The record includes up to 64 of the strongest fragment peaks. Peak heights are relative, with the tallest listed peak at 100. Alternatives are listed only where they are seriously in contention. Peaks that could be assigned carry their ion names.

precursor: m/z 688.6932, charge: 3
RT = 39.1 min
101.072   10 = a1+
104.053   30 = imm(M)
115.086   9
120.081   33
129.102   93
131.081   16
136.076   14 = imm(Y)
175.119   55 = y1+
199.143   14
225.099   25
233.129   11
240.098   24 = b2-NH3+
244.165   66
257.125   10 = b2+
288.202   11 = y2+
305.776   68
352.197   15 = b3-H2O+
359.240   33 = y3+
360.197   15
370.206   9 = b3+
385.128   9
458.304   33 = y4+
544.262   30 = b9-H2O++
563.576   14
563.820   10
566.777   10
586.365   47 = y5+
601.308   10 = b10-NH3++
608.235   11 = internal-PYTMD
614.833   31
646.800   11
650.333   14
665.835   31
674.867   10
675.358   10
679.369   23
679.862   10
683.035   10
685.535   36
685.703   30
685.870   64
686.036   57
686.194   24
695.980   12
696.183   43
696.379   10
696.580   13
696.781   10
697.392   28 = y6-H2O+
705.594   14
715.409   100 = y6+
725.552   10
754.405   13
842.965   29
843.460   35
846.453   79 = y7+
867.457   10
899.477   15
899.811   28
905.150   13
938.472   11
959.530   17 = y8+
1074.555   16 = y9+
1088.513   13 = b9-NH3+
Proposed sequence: QQLKPYTMDLMEQVALR - firm
Modifications: none | Mass error: +1.6 ppm | Matched intensity: 37% | Backbone bonds with an ion: 11 of 16 | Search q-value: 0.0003 | Precursor neutral mass: 2063.058 Da

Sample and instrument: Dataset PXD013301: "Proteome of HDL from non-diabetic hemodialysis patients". The sample material stems from Homo sapiens. The sample: material: HDL from plasma; clinical group: healthy control (potential kidney donor). Proteins were subjected to digestion with trypsin. The spectra were recorded on Q Exactive.